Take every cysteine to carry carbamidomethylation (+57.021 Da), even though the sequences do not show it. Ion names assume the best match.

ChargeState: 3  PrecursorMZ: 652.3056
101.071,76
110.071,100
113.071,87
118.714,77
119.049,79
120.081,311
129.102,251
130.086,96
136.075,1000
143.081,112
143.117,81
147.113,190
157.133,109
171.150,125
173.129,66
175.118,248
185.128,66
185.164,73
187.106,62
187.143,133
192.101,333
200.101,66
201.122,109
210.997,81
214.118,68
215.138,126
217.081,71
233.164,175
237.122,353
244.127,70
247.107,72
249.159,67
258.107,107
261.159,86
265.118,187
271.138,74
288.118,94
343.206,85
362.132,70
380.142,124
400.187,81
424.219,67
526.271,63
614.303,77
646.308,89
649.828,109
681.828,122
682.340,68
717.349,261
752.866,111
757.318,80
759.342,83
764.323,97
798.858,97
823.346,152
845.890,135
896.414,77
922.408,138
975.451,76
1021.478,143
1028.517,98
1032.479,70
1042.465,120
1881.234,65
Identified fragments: 175.118 y1 +R, 823.346 y6, 922.408 y7 +V, 1021.478 y8 +V, 646.308 y11++ +AQA, 681.828 y12++ +A, 717.349 y13++ +A, 752.866 y14++ +A, 845.890 y16++ +DA, 896.414 y17++ +T, 265.118 b2 +YT, 380.142 b3 +D, 1028.517 y9-CH4SO, 649.828 y12-CH4SO++, 247.107 b2-H2O, 362.132 b3-H2O, 237.122 a2, 143.081 int(AA), 200.101 int(AQ), 214.118 int(AAA), 217.081 int(TD), 258.107 int(DAA), 271.138 int(AAQ), 288.118 int(TDA), 101.071 imm Q, 110.071 imm H, 136.075 imm Y
Candidate: YTDAAAAAQAVVHM(ox)NSYR
How sure: confident
Modified residues: oxidation on M14 | Molecular formula: C83H127N25O28S | Calculated monoisotopic mass: 1953.9003 Da | Mass error: -2.7 ppm | Backbone bonds with an ion: 11 of 17 | Precursor neutral mass: 1953.895 Da

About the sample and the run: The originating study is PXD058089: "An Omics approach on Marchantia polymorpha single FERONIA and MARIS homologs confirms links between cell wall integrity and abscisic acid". Organism(s): Marchantia polymorpha. The sample: run type: fraction series; material: thallus with rhizoids; pooled conditions: Tak-1, Tak-2, Mpfer-1, Mpmri-1; extract: strong cation exchange fractionation; fraction: SCX fraction 7. Proteins were subjected to digestion with trypsin. Note that the data were acquired on Q Exactive Plus with HCD fragmentation.